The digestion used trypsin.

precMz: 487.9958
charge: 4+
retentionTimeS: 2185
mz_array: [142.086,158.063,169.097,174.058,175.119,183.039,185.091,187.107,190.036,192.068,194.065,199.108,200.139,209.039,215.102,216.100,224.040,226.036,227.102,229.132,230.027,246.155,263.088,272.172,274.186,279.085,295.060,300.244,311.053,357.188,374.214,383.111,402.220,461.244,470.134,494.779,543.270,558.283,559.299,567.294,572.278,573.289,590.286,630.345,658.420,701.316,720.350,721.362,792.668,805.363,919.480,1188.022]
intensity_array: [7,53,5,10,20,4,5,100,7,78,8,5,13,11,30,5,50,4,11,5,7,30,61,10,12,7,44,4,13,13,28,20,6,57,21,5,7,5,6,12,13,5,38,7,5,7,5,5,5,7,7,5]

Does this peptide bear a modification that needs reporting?
No, there is none to report.

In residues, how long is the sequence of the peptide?
Peptide length = 17 residues.

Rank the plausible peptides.
1. DVAKEFDKLSPEESQAR (almost certain, 99%)

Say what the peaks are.
- y1, 175.119
- y2, 246.155
- y3, 374.214
- y4, 461.244
- y5, 590.286
- b2, 215.102
- b5, 543.270
- b7, 805.363
- b10^2, 567.294
- y2-NH3, 229.132
- y3-NH3, 357.188
- y5-H2O, 572.278
- y6-H2O, 701.316
- b4-NH3^2, 199.108
- b10-H2O^2, 558.283
- a2, 187.107
- int SP, 185.091
- int AK, 200.139
- int PE, 227.102

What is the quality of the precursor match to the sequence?
We calculate m/z 487.9957, so the error is +0.2 ppm.

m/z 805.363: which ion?
What appears at m/z 805.363 is b7, namely the first 7 residues (DVAKEFD), charge 1+.

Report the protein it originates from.
Reticulocalbin-3 (Rcn3, Q8BH97), residues 63 to 79.